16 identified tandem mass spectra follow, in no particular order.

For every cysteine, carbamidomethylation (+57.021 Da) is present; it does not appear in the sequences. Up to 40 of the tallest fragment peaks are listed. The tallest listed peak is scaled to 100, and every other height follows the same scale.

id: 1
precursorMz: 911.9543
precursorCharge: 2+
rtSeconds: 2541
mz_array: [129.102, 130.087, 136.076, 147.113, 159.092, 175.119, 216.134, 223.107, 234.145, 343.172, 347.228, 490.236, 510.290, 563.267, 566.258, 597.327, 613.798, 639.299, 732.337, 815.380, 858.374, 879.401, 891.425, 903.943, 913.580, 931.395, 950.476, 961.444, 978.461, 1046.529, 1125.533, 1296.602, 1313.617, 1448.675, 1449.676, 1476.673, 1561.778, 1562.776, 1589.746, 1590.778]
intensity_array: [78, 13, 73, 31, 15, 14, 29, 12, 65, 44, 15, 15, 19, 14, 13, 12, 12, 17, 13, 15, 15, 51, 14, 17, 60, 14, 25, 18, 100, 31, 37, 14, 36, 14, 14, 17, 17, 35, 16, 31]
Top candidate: RADGSGTSFVFTSYLSK [99%]
Error: +2.4 ppm | Cleavages seen: 10 of 16 | Residues the ladder does not order: R1-D3, G4-S8
Marked peaks: 147.113 is y1, 234.145 is y2, 347.228 is y3, 510.290 is y4, 597.327 is y5, 343.172 is b3, 732.337 is b8, 879.401 is b9, 978.461 is b10, 1125.533 is b11, 563.267 is b11²⁺, 613.798 is b12²⁺, 1313.617 is b13, 1476.673 is b14, 1589.746 is b15, 129.102 is y1-H2O, 130.087 is y1-NH3, 216.134 is y2-H2O, 961.444 is b10-NH3, 1296.602 is b13-NH3, 1448.675 is a14, 136.076 is immonium Y, 1449.676 is a14+i

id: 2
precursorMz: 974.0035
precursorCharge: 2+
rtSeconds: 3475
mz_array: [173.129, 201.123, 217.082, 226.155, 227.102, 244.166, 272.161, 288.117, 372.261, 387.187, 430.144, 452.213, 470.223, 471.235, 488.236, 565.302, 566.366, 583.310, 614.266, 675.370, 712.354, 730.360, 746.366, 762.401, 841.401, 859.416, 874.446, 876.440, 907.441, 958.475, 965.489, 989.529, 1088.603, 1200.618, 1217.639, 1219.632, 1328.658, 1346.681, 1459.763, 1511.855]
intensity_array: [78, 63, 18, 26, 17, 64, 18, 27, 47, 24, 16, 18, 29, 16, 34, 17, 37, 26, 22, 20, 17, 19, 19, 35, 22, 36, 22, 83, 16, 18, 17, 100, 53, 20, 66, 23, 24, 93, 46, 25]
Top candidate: SLADTLEEVLNSSTDKPK [99%]
Error: +4.1 ppm | Cleavages seen: 13 of 17 | Residues the ladder does not order: S1-L2, S13-D15, P17-K18
Marked peaks: 244.166 is y2, 372.261 is y3, 675.370 is y6, 762.401 is y7, 876.440 is y8, 989.529 is y9, 1088.603 is y10, 1217.639 is y11, 1346.681 is y12, 1459.763 is y13, 201.123 is b2, 272.161 is b3, 387.187 is b4, 488.236 is b5, 730.360 is b7, 958.475 is b9, 226.155 is y2-H2O, 1200.618 is y11-NH3, 470.223 is b5-H2O, 583.310 is b6-H2O, 712.354 is b7-H2O, 841.401 is b8-H2O, 173.129 is a2, 965.489 is parent-NH3²⁺, 217.082 is internal DT, 288.117 is internal ADT

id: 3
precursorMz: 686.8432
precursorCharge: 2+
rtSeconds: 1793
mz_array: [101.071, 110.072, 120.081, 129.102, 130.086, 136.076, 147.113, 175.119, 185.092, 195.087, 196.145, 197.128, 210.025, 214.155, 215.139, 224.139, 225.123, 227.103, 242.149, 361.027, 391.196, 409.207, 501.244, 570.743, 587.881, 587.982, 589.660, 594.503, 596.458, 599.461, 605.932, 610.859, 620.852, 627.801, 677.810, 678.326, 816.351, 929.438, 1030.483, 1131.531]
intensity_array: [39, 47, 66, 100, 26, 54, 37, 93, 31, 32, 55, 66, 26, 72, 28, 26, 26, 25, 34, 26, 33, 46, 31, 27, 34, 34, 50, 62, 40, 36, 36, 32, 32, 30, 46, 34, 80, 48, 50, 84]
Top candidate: QLTTLEGEYYR [99%]
Error: +3.5 ppm | Cleavages seen: 6 of 10 | Residues the ladder does not order: Q1-L2, E6-E8
Marked peaks: 175.119 is y1, 501.244 is y3, 816.351 is y6, 929.438 is y7, 1030.483 is y8, 1131.531 is y9, 242.149 is b2, 224.139 is b2-H2O, 225.123 is b2-NH3, 101.071 is a1, 214.155 is a2, 678.326 is parent-NH3²⁺, 136.076 is immonium Y

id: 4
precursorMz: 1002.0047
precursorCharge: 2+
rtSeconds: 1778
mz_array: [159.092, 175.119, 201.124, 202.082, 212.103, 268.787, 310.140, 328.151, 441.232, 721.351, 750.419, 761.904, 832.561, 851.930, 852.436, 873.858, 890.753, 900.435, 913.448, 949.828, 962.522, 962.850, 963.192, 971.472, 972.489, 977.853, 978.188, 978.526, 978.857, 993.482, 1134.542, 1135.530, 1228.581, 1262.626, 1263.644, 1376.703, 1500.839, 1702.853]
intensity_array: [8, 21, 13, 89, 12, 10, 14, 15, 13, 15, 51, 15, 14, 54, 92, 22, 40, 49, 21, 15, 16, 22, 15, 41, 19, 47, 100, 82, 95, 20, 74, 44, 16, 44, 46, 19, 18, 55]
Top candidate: SNVPTELKYASSHEWVR [90%]
Error: +2.0 ppm | Cleavages seen: 7 of 16 | Residues the ladder does not order: S1-N2, P4-L7, S11-V16
Marked peaks: 175.119 is y1, 900.435 is y7, 971.472 is y8, 1134.542 is y9, 1262.626 is y10, 1702.853 is y14, 851.930 is y14²⁺, 202.082 is b2, 852.436 is b8-NH3, 993.482 is parent-NH3²⁺, 310.140 is internal PTE-H2O, 328.151 is internal PTE, 441.232 is internal PTEL, 159.092 is immonium W

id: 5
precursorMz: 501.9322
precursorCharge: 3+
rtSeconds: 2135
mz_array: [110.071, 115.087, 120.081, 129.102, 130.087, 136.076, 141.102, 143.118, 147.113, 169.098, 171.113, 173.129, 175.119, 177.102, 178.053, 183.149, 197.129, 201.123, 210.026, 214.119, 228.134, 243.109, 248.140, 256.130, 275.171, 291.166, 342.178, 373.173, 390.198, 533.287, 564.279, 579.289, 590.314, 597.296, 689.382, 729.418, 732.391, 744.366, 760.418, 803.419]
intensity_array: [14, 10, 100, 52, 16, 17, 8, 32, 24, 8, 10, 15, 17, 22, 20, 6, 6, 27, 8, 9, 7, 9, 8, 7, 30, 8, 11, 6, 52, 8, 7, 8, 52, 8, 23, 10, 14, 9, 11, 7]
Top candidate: IFGPSQAAAQLEGSK [90%]
Error: +1.2 ppm | Cleavages seen: 5 of 14 | Residues the ladder does not order: I1-A7, A9-Q10, L11-E12, G13-S14
Marked peaks: 147.113 is y1, 291.166 is y3, 533.287 is y5, 732.391 is y7, 803.419 is y8, 129.102 is y1-H2O, 130.087 is y1-NH3, 214.119 is internal AAA, 342.178 is internal QAAA, 120.081 is immonium F

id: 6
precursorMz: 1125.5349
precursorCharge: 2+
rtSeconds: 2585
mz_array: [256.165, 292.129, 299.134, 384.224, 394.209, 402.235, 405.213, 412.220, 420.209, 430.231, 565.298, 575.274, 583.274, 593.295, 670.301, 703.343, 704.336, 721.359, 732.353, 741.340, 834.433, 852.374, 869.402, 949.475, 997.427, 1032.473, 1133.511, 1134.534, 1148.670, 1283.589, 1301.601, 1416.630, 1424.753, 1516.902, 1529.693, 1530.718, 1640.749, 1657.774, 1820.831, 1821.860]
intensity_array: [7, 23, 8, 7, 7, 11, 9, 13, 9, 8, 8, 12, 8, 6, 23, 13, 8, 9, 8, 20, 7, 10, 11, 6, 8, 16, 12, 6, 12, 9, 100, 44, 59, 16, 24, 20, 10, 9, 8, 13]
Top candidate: AGTSLYQIDPATYQASYDSAK [99%]
Error: +2.9 ppm | Cleavages seen: 12 of 20 | Residues the ladder does not order: A1-L5, P10-A11, D18-K21
Marked peaks: 420.209 is y4, 583.274 is y5, 670.301 is y6, 741.340 is y7, 869.402 is y8, 1032.473 is y9, 1133.511 is y10, 1301.601 is y12, 1416.630 is y13, 1657.774 is y15, 1820.831 is y16, 430.231 is b5, 593.295 is b6, 721.359 is b7, 834.433 is b8, 949.475 is b9, 852.374 is y8-NH3, 1283.589 is y12-H2O, 1640.749 is y15-NH3, 299.134 is b4-H2O, 412.220 is b5-H2O, 703.343 is b7-H2O, 402.235 is a5, 565.298 is a6, 292.129 is internal YQ, 405.213 is internal LYQ

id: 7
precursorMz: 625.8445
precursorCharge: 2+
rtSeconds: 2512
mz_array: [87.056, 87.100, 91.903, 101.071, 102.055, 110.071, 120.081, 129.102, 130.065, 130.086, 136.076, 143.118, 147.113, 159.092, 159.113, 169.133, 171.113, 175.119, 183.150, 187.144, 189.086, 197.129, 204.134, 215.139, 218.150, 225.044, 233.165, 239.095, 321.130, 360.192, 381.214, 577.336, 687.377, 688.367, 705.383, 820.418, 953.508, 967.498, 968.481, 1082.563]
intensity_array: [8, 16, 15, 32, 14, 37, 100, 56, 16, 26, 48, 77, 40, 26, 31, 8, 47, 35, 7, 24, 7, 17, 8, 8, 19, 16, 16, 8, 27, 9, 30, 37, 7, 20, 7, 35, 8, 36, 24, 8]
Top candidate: LGIFDQPVYAK [99%]
Error: +3.0 ppm | Cleavages seen: 7 of 10 | Residues the ladder does not order: L1-G2, D5-Q6, P7-V8
Marked peaks: 147.113 is y1, 218.150 is y2, 381.214 is y3, 577.336 is y5, 820.418 is y7, 967.498 is y8, 171.113 is b2, 129.102 is y1-H2O, 130.086 is y1-NH3, 688.367 is y6-NH3, 143.118 is a2, 169.133 is internal PV-CO, 197.129 is internal PV, 360.192 is internal PVY, 101.071 is immonium Q, 120.081 is immonium F, 136.076 is immonium Y

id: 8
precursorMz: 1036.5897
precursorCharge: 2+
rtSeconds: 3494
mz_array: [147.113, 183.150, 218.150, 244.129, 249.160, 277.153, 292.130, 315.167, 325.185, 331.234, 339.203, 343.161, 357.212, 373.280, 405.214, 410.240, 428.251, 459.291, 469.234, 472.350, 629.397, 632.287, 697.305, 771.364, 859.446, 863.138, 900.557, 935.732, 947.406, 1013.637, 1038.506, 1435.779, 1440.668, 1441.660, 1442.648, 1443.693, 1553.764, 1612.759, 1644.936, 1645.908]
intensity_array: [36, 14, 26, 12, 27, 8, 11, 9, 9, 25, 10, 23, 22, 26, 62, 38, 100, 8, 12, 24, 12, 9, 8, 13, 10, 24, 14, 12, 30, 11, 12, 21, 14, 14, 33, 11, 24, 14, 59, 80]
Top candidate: LDKAPIEEYLNSNIVLLK [90%]
Error: +4.0 ppm | Cleavages seen: 7 of 17 | Residues the ladder does not order: L1-K3, P5-Y9, N11-I14
Marked peaks: 147.113 is y1, 373.280 is y3, 472.350 is y4, 900.557 is y8, 1013.637 is y9, 1644.936 is y14, 357.212 is b3, 428.251 is b4, 339.203 is b3-H2O, 410.240 is b4-H2O, 315.167 is internal DKA, 469.234 is internal PIEE

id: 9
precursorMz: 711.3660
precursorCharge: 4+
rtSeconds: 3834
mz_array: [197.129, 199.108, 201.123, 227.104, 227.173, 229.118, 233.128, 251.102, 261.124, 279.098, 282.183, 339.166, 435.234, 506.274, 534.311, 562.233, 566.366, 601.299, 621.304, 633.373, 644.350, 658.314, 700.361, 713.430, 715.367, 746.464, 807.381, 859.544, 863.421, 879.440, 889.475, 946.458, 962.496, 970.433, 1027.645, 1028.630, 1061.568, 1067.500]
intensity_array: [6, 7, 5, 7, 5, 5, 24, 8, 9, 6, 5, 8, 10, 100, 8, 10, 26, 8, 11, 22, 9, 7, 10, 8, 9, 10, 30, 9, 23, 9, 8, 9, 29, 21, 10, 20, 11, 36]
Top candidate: VKDSNGVYVVPAFTGLGAPYWDPYAR [90%]
Error: +7.8 ppm | Cleavages seen: 10 of 25 | Residues the ladder does not order: V1-G6, P11-A18, P23-R26
Marked peaks: 506.274 is y4, 621.304 is y5, 807.381 is y6, 970.433 is y7, 1067.500 is y8, 601.299 is b6, 700.361 is b7, 863.421 is b8, 962.496 is b9, 1061.568 is b10, 197.129 is internal VP, 233.128 is internal PY-CO, 261.124 is internal PY, 562.233 is internal PYWD

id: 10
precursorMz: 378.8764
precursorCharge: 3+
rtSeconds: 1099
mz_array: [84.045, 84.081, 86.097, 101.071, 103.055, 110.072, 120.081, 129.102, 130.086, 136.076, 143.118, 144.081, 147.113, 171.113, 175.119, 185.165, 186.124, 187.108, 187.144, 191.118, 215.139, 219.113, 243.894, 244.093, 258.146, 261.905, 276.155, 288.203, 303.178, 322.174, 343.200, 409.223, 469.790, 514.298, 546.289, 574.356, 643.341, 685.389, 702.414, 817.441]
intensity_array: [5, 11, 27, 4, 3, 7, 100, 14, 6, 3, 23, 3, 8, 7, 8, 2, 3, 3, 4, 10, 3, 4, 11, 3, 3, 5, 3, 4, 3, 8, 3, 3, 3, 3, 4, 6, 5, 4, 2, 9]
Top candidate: FAVDQGKLEK [99%]
Error: -0.6 ppm | Cleavages seen: 6 of 9 | Residues the ladder does not order: F1-A2, G6-L8
Marked peaks: 147.113 is y1, 276.155 is y2, 574.356 is y5, 702.414 is y6, 817.441 is y7, 409.223 is y7²⁺, 219.113 is b2, 129.102 is y1-H2O, 130.086 is y1-NH3, 258.146 is y2-H2O, 685.389 is y6-NH3, 343.200 is y6-NH3²⁺, 191.118 is a2, 143.118 is internal AV-CO, 171.113 is internal AV, 186.124 is internal GK, 244.093 is internal DQ, 84.045 is immonium E-H2O, 84.081 is immonium K-NH3, 86.097 is immonium L/I, 101.071 is immonium Q, 120.081 is immonium F

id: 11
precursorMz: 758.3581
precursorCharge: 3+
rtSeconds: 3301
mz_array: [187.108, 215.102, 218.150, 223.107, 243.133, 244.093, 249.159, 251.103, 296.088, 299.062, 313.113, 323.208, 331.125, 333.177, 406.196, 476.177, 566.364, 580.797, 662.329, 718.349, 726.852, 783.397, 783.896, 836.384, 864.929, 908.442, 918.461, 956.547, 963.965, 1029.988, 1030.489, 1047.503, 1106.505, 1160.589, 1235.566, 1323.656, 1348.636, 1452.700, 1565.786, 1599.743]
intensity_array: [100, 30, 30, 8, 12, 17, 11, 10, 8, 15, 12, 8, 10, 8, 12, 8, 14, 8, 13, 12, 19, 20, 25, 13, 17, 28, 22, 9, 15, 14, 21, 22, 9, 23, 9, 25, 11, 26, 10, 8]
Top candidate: DVDQSYLEYLESLRNDDAK [99%]
Error: +1.3 ppm | Cleavages seen: 12 of 18 | Residues the ladder does not order: D1-V2, D3-Q4, S12-L13, R14-D16, A18-K19
Marked peaks: 218.150 is y2, 333.177 is y3, 718.349 is y6, 918.461 is y8, 1047.503 is y9, 1160.589 is y10, 580.797 is y10²⁺, 1323.656 is y11, 662.329 is y11²⁺, 1452.700 is y12, 726.852 is y12²⁺, 1565.786 is y13, 783.397 is y13²⁺, 864.929 is y14²⁺, 908.442 is y15²⁺, 1029.988 is y17²⁺, 215.102 is b2, 1030.489 is y9-NH3, 963.965 is y16-NH3²⁺, 187.108 is a2, 223.107 is internal SY-CO, 243.133 is internal LE, 244.093 is internal DQ, 251.103 is internal SY, 313.113 is internal DQS-H2O, 331.125 is internal DQS, 406.196 is internal YLE, 783.896 is y13²⁺+i

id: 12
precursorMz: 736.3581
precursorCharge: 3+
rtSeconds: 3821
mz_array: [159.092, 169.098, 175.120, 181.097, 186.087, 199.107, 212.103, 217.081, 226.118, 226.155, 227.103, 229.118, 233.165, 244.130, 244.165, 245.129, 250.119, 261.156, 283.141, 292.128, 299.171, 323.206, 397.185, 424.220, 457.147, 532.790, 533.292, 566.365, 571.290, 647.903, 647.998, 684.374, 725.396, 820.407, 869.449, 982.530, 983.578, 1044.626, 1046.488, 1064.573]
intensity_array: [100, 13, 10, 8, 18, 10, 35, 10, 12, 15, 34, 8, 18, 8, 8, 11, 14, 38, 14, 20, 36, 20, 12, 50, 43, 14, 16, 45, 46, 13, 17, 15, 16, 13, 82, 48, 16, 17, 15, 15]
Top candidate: STYQPNANYWLGQLFYNK [90%]
Error: +1.9 ppm | Cleavages seen: 6 of 17 | Residues the ladder does not order: S1-W10, G12-Q13, N17-K18
Marked peaks: 261.156 is y2, 424.220 is y3, 571.290 is y4, 684.374 is y5, 869.449 is y7, 982.530 is y8, 244.130 is y2-NH3, 186.087 is internal NA, 212.103 is internal PN, 226.118 is internal QP, 283.141 is internal PNA, 292.128 is internal YQ, 299.171 is internal LGQ, 397.185 is internal PNAN, 159.092 is immonium W

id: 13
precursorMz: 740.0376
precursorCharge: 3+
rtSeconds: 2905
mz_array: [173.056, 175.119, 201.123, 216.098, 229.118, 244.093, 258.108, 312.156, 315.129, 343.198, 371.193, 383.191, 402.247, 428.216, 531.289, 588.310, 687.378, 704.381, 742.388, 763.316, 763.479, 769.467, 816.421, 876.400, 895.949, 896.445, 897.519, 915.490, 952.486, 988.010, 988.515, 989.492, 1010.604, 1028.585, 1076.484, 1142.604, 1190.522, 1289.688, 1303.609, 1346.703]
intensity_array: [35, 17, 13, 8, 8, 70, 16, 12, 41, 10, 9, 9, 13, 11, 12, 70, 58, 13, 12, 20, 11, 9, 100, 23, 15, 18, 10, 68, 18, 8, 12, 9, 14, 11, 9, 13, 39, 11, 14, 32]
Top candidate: DGAALGYSHGFNIVEVGEQVR [99%]
Error: +4.3 ppm | Cleavages seen: 16 of 20 | Residues the ladder does not order: D1-G2, G6-S8, Q19-V20
Marked peaks: 175.119 is y1, 402.247 is y3, 531.289 is y4, 588.310 is y5, 687.378 is y6, 816.421 is y7, 915.490 is y8, 1289.688 is y11, 1346.703 is y12, 742.388 is y13²⁺, 895.949 is y16²⁺, 952.486 is y17²⁺, 988.010 is y18²⁺, 173.056 is b2, 244.093 is b3, 315.129 is b4, 428.216 is b5, 1076.484 is b11, 1190.522 is b12, 1303.609 is b13, 216.098 is a3, 201.123 is internal VE-CO, 229.118 is internal VE, 258.108 is internal EQ, 896.445 is y16²⁺+i, 988.515 is y18²⁺+i

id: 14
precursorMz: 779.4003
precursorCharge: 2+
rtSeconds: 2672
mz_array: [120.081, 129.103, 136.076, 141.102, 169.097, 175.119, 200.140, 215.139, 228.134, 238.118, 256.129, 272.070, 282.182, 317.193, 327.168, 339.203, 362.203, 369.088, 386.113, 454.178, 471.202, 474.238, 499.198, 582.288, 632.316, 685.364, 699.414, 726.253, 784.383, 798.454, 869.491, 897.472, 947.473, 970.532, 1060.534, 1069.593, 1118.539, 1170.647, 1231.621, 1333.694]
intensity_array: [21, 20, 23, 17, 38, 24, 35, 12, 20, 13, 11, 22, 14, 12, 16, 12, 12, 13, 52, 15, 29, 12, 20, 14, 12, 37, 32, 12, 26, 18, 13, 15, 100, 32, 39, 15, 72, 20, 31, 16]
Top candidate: ASPALGNPAFWEAAR [90%]
Error: +8.0 ppm | Cleavages seen: 7 of 14 | Residues the ladder does not order: A1-P3, G6-N7, P8-F10, W11-E12
Marked peaks: 175.119 is y1, 317.193 is y3, 632.316 is y5, 947.473 is y8, 474.238 is y8²⁺, 1118.539 is y10, 1231.621 is y11, 256.129 is b3, 327.168 is b4, 238.118 is b3-H2O, 228.134 is a3, 282.182 is internal PAL, 339.203 is internal PALG, 120.081 is immonium F

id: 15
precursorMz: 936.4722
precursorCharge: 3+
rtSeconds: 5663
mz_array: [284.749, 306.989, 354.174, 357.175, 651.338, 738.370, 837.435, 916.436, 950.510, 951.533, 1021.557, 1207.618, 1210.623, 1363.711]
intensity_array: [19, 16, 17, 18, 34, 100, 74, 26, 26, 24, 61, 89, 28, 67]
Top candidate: ANPAFDAETAITELGVGEALVSFLDEK [90%]
Error: +1.2 ppm | Cleavages seen: 8 of 26 | Residues the ladder does not order: A1-A4, F5-L14, G15-V16, G17-E18, F23-K27
Marked peaks: 651.338 is y5, 738.370 is y6, 837.435 is y7, 950.510 is y8, 1021.557 is y9, 1207.618 is y11, 1363.711 is y13, 354.174 is b4, 357.175 is internal VGEA

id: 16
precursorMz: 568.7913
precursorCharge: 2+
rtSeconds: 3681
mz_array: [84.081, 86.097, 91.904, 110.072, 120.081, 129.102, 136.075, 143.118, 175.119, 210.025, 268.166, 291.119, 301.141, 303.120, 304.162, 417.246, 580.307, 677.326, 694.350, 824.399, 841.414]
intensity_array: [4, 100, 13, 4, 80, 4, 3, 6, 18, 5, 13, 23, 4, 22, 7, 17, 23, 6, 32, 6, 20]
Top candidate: [Gln->pyro-Glu]-QAIFNYLER [99%]
Error: +1.6 ppm | Cleavages seen: 6 of 8 | Residues the ladder does not order: Q1-I3
Marked peaks: 175.119 is y1, 304.162 is y2, 417.246 is y3, 580.307 is y4, 694.350 is y5, 841.414 is y6, 677.326 is y5-NH3, 824.399 is y6-NH3, 268.166 is a3, 86.097 is immonium L/I, 120.081 is immonium F, 136.075 is immonium Y

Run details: Enzyme: trypsin. Instrument and fragmentation method: Q Exactive HF, HCD.